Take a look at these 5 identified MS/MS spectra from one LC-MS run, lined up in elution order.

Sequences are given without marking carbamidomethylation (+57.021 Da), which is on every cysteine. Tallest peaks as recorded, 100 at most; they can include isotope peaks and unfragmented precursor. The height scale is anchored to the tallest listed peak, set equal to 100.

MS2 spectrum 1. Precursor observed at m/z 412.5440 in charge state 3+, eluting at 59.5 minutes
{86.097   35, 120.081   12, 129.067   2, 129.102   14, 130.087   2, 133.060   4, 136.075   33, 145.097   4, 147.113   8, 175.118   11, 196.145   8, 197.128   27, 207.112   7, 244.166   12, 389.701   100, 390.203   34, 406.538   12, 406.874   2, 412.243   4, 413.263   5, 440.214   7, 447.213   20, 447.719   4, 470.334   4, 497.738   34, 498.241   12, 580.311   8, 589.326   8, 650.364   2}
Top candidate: QLTDFREGNR (very likely)
Fragment ions: 389.701 y6 2+, 86.097 L/I immonium, 390.203 y6 2+ isotope, 497.738 y8 2+, 447.213 y7 2+, 120.081 F immonium, 406.538 prec-H2O 3+, 498.241 y8 2+ isotope, 175.118 y1, 440.214 b4-H2O, 447.719 y7 2+ isotope, 406.874 prec-H2O 3+ isotope

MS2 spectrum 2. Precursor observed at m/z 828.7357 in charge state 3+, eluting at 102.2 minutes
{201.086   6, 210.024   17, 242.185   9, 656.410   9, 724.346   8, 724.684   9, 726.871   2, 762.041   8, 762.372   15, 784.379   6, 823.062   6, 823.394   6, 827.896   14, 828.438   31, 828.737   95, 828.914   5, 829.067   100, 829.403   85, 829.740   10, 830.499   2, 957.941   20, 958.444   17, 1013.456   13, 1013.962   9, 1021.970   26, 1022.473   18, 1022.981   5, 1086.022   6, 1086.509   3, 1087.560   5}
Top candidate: AELKQTMDDVCRDHEPAVITR (very likely)
Fragment ions: 829.067 prec 3+ isotope, 828.737 prec 3+, 829.403 prec 3+ 2nd isotope, 1021.970 y17 2+, 957.941 y16 2+, 1022.473 y17 2+ isotope, 958.444 y16 2+ isotope, 762.372 y19 3+ isotope, 1013.456 y17-NH3 2+, 829.740 prec 3+ 3rd isotope, 1013.962 y17-NH3 2+ isotope, 656.410 y6, 242.185 int(LK), 762.041 y19 3+, 724.346 b12 2+, 201.086 b2, 1086.022 y18 2+, 823.394 prec-NH3 3+ isotope, 823.062 prec-NH3 3+, 784.379 y13 2+, 1022.981 y17 2+ 2nd isotope, 726.871 y12 2+

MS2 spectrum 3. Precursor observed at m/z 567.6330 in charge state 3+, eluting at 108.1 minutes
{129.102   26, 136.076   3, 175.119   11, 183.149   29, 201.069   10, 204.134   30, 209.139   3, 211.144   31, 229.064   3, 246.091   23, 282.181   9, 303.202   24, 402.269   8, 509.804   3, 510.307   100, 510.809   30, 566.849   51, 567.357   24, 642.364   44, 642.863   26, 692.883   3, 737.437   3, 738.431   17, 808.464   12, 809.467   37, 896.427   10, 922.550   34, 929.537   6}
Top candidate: MNATPEKADDLIVVGK (very likely)
Fragment ions: 642.364 y12 2+, 204.134 y2, 642.863 y12 2+ isotope, 129.102 y1-H2O, 303.202 y3, 246.091 b2, 402.269 y4, 929.537 y9, 229.064 b2-NH3, 692.883 y13 2+

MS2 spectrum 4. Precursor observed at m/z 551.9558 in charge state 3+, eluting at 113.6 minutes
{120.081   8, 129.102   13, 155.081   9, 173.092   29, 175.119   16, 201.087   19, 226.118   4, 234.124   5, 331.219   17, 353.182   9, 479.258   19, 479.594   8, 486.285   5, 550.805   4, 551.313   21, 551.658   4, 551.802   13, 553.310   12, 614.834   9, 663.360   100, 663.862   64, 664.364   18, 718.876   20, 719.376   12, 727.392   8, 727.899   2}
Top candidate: AEQPQELLLADDRR (very likely)
Fragment ions: 663.360 y11 2+, 663.862 y11 2+ isotope, 173.092 a2, 718.876 y12-NH3 2+, 201.087 b2, 664.364 y11 2+ 2nd isotope, 331.219 y2, 175.119 y1, 719.376 y12-NH3 2+ isotope, 614.834 y10 2+, 727.392 y12 2+, 486.285 y8 2+, 226.118 int(QP), 727.899 y12 2+ isotope

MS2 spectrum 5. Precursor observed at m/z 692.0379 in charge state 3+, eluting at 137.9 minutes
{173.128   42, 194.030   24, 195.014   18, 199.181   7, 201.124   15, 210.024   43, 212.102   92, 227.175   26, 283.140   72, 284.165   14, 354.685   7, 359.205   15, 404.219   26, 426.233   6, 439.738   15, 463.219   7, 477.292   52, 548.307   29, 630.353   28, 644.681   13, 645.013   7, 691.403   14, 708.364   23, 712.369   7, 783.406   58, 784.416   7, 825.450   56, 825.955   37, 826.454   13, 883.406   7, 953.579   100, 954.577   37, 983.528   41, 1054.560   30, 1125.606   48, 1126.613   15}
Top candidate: AAPNAPVSAAVAASLAQTQAHK (very likely)
Fragment ions: 283.140 int(APN), 783.406 y7, 825.450 y17 2+, 1125.606 y11, 983.528 y9, 825.955 y17 2+ isotope, 1054.560 y10, 708.364 b8, 1126.613 y11 isotope, 826.454 y17 2+ 2nd isotope, 644.681 y20 3+, 712.369 y6, 645.013 y20 3+ isotope, 784.416 y7 isotope, 426.233 int(PVSAA)

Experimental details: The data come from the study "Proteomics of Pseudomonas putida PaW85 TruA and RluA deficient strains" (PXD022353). The biological source of the sample is Pseudomonas putida KT2440. The study asks how loss of the tRNA pseudouridine synthases TruA or RluA changes the proteome of Pseudomonas putida, in relation to an elevated mutation frequency. Wild-type, truA deletion and rluA deletion strains were grown in three independent cultures each to mid-log phase and compared by label-free whole-cell proteomics. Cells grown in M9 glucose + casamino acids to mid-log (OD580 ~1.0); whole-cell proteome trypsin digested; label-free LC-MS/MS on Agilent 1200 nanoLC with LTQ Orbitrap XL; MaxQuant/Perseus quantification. The sample: strain: PaW85 (KT2440 isogenic); material: whole cells; genotype: wild type; medium: M9 glucose + casamino acids; time: mid-log phase. Digestion: trypsin. MS used: LTQ Orbitrap XL.